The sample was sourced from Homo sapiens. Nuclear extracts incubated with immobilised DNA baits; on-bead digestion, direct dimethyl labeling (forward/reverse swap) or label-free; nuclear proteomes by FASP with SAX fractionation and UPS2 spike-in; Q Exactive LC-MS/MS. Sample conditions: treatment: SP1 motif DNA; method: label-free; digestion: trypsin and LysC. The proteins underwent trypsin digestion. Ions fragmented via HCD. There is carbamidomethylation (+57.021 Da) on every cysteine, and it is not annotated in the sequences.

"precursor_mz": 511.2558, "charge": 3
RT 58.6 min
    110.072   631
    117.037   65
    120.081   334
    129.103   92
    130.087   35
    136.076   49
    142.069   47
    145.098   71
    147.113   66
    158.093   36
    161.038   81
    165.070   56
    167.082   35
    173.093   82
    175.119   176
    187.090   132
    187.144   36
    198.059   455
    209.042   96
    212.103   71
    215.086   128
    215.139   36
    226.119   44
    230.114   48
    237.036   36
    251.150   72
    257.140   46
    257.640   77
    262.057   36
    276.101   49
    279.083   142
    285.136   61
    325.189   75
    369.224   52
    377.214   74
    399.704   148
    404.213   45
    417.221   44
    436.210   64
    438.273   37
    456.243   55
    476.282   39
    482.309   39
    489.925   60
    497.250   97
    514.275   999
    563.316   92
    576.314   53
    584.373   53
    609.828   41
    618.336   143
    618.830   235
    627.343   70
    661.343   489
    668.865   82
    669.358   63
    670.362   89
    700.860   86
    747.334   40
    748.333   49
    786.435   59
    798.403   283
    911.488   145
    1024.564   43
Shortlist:
1. MM(+15.99)QTILHFPQNR	95%
2. M(+15.99)MQTILHFPQNR	5%
Same sequence; the site is what is uncertain.
Mods: oxidation on M2
Calculated monoisotopic mass: 1530.7435 Da
Precursor error: +1.3 ppm
Organism: Homo sapiens
Precursor neutral mass: 1530.746 Da
Stretches of unproven order: Q10-N11
Peak assignments for the leading candidate:
    110.072   631 = immonium H
    117.037   65 = ?
    120.081   334 = immonium F
    129.103   92 = ?
    130.087   35 = ?
    136.076   49 = ?
    142.069   47 = ?
    145.098   71 = ?
    147.113   66 = ?
    158.093   36 = y1-17
    161.038   81 = ?
    165.070   56 = ?
    167.082   35 = ?
    173.093   82 = ?
    175.119   176 = y1
    187.090   132 = ?
    187.144   36 = int TI-28
    198.059   455 = ?
    209.042   96 = ?
    212.103   71 = int QT-18
    215.086   128 = b2-64
    215.139   36 = int TI
    226.119   44 = int PQ
    230.114   48 = int QT
    237.036   36 = ?
    251.150   72 = int LH
    257.140   46 = int HF-28
    257.640   77 = y4^2
    262.057   36 = ?
    276.101   49 = int M(+15.99)Q
    279.083   142 = b2
    285.136   61 = int HF
    325.189   75 = ?
    369.224   52 = ?
    377.214   74 = ?
    399.704   148 = y6^2
    404.213   45 = ?
    417.221   44 = y3
    436.210   64 = b7^2
    438.273   37 = ?
    456.243   55 = y7^2
    476.282   39 = ?
    482.309   39 = ?
    489.925   60 = precursor-64^3
    497.250   97 = y4-17
    514.275   999 = y4
    563.316   92 = y9^2
    576.314   53 = ?
    584.373   53 = ?
    609.828   41 = ?
    618.336   143 = y10-18^2
    618.830   235 = y10-17^2
    627.343   70 = y10^2
    661.343   489 = y5
    668.865   82 = y11-64^2
    669.358   63 = ?
    670.362   89 = b6-64
    700.860   86 = y11^2
    747.334   40 = ?
    748.333   49 = ?
    786.435   59 = ?
    798.403   283 = y6
    911.488   145 = y7
    1024.564   43 = y8